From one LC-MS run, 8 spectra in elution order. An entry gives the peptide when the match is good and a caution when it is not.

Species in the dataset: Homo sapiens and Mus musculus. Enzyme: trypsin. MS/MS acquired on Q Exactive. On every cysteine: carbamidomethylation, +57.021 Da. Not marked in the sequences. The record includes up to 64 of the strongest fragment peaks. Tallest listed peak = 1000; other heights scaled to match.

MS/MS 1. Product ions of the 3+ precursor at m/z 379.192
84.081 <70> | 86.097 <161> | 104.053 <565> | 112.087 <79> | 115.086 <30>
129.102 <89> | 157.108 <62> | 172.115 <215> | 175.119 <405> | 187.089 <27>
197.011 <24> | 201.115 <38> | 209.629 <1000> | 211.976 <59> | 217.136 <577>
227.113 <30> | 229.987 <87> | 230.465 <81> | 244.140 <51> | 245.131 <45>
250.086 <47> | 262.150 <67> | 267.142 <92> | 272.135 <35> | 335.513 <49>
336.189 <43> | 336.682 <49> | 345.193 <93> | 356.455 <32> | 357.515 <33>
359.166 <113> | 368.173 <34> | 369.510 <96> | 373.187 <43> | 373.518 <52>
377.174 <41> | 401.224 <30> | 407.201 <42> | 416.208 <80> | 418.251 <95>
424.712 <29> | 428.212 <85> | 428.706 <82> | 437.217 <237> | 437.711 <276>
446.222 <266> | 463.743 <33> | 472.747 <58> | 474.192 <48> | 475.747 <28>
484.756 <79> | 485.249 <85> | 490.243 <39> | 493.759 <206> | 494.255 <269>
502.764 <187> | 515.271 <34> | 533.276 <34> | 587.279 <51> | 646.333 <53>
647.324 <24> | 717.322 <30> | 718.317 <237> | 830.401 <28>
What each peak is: [(175.119, "y1 +R"), (262.150, "y2 +S"), (377.174, "y3 +D"), (533.276, "y4 +R"), (267.142, "y4^2+"), (345.193, "y5^2+ +R"), (437.711, "b7^2+"), (157.108, "y1-H2O"), (244.140, "y2-H2O"), (359.166, "y3-H2O"), (515.271, "y4-H2O"), (336.189, "y5-H2O^2+"), (336.682, "y5-NH3^2+"), (428.706, "b7-H2O^2+"), (373.187, "precursor-H2O^3+"), (373.518, "precursor-NH3^3+"), (112.087, "immonium R-NH3")]
Peptide candidates:
1) DFPSRRDSR	0.75
2) anything else	0.25

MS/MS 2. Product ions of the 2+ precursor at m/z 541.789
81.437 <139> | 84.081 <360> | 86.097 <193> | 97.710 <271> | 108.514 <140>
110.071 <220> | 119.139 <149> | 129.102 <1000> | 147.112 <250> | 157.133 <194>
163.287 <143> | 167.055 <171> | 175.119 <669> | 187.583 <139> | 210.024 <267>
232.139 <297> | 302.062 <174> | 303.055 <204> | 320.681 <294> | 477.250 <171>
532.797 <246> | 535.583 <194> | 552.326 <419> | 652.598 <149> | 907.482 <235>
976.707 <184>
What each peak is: -
Peptide candidates: no confident match

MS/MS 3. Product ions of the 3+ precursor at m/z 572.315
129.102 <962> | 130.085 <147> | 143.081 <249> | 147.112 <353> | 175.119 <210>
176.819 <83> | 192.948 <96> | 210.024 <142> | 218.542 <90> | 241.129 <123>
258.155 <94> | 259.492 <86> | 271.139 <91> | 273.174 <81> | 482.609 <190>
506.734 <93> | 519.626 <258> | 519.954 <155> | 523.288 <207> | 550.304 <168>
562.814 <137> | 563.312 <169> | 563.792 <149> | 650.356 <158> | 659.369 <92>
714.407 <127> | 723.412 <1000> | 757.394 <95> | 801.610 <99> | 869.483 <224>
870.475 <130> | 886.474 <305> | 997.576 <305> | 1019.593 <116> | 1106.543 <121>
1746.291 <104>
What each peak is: -
Peptide candidates: unknown

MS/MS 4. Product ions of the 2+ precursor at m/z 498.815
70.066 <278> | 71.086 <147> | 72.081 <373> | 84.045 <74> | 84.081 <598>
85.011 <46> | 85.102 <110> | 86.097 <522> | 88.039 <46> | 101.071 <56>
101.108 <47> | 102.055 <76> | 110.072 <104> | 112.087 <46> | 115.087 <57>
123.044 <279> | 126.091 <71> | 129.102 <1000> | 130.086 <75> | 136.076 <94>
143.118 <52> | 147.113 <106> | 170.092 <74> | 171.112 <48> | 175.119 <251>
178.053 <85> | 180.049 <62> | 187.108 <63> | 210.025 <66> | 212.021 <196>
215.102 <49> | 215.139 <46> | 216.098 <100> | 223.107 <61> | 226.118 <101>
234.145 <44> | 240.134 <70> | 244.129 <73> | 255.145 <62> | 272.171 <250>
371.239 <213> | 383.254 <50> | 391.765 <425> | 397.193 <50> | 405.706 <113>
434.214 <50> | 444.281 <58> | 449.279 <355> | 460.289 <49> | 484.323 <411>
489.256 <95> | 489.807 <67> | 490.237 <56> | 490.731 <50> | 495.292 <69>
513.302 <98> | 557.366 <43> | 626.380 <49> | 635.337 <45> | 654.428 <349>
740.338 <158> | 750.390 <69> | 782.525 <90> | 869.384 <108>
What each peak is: [(175.119, "y1 +R"), (272.171, "y2 +P"), (371.239, "y3 +V"), (484.323, "y4 +I"), (654.428, "y5 +K(+42.01)"), (782.525, "y6 +K"), (391.765, "y6^2+"), (449.279, "y7^2+ +D"), (215.102, "b2 +VD"), (513.302, "b4 +KK(+42.01)"), (626.380, "b5 +I"), (255.145, "y2-NH3"), (383.254, "y6-NH3^2+"), (495.292, "b4-H2O"), (187.108, "a2"), (489.807, "precursor-H2O^2+"), (244.129, "internal DK"), (70.066, "immonium P"), (72.081, "immonium V"), (84.081, "immonium K-NH3"), (86.097, "immonium L/I"), (88.039, "immonium D"), (101.108, "immonium K"), (112.087, "immonium R-NH3"), (126.091, "immonium K(ac)-NH3"), (143.118, "immonium K(ac)")]
Peptide candidates:
1) VDKK(+42.01)IVPR	0.99
Mods: acetylation on K4; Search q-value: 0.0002; Order not shown by the fragments: none

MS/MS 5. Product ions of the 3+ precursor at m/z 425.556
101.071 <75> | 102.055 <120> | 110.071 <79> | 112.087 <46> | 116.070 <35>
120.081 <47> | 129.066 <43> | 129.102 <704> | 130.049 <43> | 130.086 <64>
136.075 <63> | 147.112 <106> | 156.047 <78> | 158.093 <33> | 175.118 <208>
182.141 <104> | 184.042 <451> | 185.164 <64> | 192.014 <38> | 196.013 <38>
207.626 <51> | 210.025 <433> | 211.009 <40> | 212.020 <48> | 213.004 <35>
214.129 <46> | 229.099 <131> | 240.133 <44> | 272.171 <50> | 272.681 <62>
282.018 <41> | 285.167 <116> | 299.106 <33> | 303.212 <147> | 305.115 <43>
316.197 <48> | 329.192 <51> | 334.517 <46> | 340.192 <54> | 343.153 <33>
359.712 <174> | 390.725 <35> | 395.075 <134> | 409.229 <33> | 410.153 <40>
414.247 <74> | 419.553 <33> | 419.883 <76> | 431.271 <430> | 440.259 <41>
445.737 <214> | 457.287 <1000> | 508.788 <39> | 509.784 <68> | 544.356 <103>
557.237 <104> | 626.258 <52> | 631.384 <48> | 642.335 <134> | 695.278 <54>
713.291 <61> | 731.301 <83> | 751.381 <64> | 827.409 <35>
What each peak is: [(147.112, "y1 +K"), (303.212, "y2 +R"), (431.271, "y3 +Q"), (544.356, "y4 +I"), (272.681, "y4^2+"), (731.301, "b6"), (129.102, "y1-H2O"), (130.086, "y1-NH3"), (414.247, "y3-NH3"), (207.626, "y3-NH3^2+"), (713.291, "b6-H2O"), (419.553, "precursor-H2O^3+"), (419.883, "precursor-NH3^3+"), (101.071, "immonium Q"), (102.055, "immonium E"), (112.087, "immonium R-NH3")]
Peptide candidates:
1) KCSPEEIQRK	0.65
2) anything else	0.35

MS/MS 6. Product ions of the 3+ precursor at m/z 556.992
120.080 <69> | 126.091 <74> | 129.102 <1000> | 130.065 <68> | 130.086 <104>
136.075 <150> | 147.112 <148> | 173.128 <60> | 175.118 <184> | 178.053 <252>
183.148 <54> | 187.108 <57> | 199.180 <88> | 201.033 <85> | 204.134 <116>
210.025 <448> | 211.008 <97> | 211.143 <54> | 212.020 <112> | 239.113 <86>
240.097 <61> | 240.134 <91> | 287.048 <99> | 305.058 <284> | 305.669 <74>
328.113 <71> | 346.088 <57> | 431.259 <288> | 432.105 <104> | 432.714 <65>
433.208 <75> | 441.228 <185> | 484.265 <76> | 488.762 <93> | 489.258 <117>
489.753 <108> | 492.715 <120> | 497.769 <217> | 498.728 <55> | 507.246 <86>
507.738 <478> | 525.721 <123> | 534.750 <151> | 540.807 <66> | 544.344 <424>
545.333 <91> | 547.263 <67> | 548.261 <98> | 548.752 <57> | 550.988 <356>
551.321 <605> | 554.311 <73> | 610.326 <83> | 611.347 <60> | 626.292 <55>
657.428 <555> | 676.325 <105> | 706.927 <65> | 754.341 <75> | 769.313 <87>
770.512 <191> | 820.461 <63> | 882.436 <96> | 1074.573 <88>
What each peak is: [(147.112, "y1 +K"), (204.134, "y2 +G"), (431.259, "y4 +GK(+42.01)"), (544.344, "y5 +L"), (657.428, "y6 +I"), (770.512, "y7 +I"), (706.927, "y12^2+"), (129.102, "y1-H2O"), (130.086, "y1-NH3"), (187.108, "y2-NH3"), (239.113, "b2-H2O"), (240.097, "b2-NH3"), (754.341, "b6-NH3"), (882.436, "b7-NH3"), (441.228, "b7-H2O^2+"), (497.769, "b8-H2O^2+"), (554.311, "b9-H2O^2+"), (611.347, "b10-NH3^2+"), (550.988, "precursor-H2O^3+"), (551.321, "precursor-NH3^3+"), (126.091, "immonium K(ac)-NH3")]
Peptide candidates:
1) QQKEEQKIILGK(+42.01)GK	0.99
Mods: acetylation on K12; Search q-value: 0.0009; Order not shown by the fragments: K3-K7, G11-K12

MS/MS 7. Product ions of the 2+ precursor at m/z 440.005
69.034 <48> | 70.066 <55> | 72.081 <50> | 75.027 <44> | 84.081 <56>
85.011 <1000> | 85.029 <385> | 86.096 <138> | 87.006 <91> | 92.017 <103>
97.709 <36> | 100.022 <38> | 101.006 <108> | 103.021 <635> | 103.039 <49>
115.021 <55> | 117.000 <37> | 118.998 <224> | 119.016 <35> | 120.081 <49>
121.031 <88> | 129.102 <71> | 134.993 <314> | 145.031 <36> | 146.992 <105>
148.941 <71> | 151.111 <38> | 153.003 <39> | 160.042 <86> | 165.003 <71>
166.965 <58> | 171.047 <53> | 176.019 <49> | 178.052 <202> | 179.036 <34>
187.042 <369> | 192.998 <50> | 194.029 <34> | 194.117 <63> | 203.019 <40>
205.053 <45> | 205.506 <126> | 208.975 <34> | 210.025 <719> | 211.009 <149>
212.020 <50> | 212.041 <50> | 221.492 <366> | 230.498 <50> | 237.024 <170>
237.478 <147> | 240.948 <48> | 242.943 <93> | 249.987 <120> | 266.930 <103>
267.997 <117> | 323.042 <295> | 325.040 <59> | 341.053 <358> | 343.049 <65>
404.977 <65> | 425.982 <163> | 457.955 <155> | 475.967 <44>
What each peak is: -
Peptide candidates: unidentified

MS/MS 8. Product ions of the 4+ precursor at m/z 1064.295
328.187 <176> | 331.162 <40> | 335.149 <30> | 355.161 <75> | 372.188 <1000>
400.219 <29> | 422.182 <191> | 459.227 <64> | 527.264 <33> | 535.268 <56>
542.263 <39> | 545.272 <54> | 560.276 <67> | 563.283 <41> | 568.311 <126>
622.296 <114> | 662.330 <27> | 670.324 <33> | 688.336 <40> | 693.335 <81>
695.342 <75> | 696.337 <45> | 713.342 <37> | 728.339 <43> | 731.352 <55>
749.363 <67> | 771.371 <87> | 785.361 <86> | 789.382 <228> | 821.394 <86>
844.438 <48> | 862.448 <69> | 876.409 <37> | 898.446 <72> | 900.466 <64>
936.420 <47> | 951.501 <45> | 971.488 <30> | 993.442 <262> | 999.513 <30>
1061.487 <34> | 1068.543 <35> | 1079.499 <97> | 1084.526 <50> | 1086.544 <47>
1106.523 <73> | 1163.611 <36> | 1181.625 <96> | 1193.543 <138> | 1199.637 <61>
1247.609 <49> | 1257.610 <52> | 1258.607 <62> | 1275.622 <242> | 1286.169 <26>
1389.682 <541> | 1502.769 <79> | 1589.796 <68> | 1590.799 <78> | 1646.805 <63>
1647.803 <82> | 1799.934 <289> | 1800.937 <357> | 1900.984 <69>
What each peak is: -
Peptide candidates: not identified